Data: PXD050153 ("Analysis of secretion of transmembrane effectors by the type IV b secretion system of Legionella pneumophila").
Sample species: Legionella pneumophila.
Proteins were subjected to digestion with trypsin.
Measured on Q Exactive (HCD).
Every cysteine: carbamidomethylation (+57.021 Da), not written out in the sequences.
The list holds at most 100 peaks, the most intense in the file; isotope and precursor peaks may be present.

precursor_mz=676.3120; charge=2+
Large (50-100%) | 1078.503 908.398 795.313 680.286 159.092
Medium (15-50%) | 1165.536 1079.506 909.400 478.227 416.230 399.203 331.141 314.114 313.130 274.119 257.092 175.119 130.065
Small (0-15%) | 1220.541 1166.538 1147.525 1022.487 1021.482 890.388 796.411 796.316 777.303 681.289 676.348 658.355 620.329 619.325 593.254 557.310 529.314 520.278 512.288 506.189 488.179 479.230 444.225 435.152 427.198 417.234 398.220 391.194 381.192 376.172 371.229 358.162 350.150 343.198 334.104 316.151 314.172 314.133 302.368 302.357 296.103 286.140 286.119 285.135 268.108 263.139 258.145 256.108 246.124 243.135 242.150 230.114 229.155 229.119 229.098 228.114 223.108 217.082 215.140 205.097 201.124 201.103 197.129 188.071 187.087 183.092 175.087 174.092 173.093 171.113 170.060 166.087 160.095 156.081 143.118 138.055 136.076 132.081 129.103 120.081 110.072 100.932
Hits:
1. WSGILDSDSTDR (confidence 99%)
Modifications: none
Chemical formula: C56H86N16O23
Theoretical neutral mass: 1350.6052 Da
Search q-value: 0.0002
Source protein: Alpha-2-macroglobulin (JBJ86_02540, A0AAN5T038)
Labelled peaks:
143.12 internal GI-CO
159.09 imm(W)
160.10 imm(W) isotope
171.11 internal GI
175.12 y1
201.12 internal LD-CO
217.08 internal TD
229.12 internal LD
246.12 a2
256.11 b2-H2O
258.15 internal SGI
274.12 b2
313.13 b3-H2O
314.13 b3-H2O isotope
316.15 internal LDS
331.14 b3
371.23 internal SGIL
391.19 y3
416.23 a4
417.23 a4 isotope
444.23 b4
478.23 y4
479.23 y4 isotope
529.31 a5
557.31 b5
593.25 y5
680.29 y6
681.29 y6 isotope
777.30 y7-H2O
795.31 y7
796.32 y7 isotope
890.39 y8-H2O
908.40 y8
909.40 y8 isotope
1021.48 y9
1022.49 y9 isotope
1078.50 y10
1079.51 y10 isotope
1147.53 y11-H2O
1165.54 y11
1166.54 y11 isotope